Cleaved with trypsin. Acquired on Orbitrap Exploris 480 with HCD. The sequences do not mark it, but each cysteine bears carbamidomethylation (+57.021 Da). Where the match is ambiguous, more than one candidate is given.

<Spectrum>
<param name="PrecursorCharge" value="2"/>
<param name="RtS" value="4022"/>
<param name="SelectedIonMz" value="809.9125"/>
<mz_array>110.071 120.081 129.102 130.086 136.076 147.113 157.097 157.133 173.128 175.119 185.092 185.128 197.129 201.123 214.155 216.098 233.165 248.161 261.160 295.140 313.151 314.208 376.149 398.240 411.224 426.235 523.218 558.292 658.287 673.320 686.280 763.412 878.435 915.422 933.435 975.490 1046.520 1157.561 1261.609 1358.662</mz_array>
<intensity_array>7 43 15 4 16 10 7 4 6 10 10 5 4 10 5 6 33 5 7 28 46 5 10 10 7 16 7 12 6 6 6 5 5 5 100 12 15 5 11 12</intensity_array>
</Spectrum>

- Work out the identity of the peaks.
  {"F immonium": 120.081, "y1-H2O": 129.102, "y1-NH3": 130.086, "Y immonium": 136.076, "y1": 147.113, "int. PS-CO": 157.097, "int. PS": 185.092, "int. SQ": 216.098, "a2": 233.165, "y2": 248.161, "b2": 261.160, "int. PSQ-H2O": 295.140, "int. PSQ": 313.151, "int. PYD": 376.149, "y3": 411.224, "int. IPSQ": 426.235, "int. PYDF": 523.218, "y4": 558.292, "y5": 673.320, "int. PYDFY": 686.280, "y7-H2O": 915.422, "y7": 933.435, "y8": 1046.520, "y9-NH3": 1157.561, "y10": 1261.609, "y11": 1358.662}

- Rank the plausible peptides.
  FIPSQIPYDFYTK
Confidence: very strong
Competing matches: nothing close

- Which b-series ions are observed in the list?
  b2.